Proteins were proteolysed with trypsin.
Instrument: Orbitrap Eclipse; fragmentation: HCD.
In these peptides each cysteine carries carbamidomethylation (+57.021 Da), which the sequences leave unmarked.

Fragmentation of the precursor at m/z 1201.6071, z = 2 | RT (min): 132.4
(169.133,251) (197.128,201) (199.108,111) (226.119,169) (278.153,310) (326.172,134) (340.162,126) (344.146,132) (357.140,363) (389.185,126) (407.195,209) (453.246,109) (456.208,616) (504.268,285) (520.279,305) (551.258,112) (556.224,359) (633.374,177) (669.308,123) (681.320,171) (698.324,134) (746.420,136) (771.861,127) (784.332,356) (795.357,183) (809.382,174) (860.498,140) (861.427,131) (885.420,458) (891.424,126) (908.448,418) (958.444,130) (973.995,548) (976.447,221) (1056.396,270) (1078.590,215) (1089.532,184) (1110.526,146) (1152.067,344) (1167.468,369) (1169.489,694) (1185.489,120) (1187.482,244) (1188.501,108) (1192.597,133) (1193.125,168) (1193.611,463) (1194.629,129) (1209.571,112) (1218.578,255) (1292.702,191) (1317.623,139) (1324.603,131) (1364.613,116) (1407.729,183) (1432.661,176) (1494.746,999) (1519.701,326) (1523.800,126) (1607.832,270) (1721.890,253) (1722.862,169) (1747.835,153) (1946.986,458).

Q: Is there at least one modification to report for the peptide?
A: No modification to report.

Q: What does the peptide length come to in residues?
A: Peptide length = 22 residues.

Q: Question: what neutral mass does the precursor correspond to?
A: 2401.200 Da, i.e. (m/z − 1.00728) × 2.

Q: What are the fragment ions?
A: 278.153 y2 +MK; 407.195 y3 +E; 520.279 y4 +L; 633.374 y5 +L; 860.498 y7 +NL; 1078.590 y9 +AF; 1193.611 y10 +D; 1292.702 y11 +V; 1407.729 y12 +D; 1494.746 y13 +S; 1607.832 y14 +I; 1721.890 y15 +N; 861.427 y15++; 1946.986 y17 +PQ; 973.995 y17++; 1152.067 y21++; 197.128 b2 +VP; 456.208 b5 +SGD; 681.320 b7 +PQ; 795.357 b8 +N; 908.448 b9 +I; 1209.571 b12 +SDV; 1324.603 b13 +D; 389.185 y3-H2O; 891.424 b9-NH3; 169.133 a2; 1192.597 precursor-H2O++; 226.119 internal PQ; 340.162 internal PQN; 357.140 internal PSGD; 453.246 internal PQNI

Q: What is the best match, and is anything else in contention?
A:
1) VPSGDPQNISDVDAFNLLLEMK [0.90]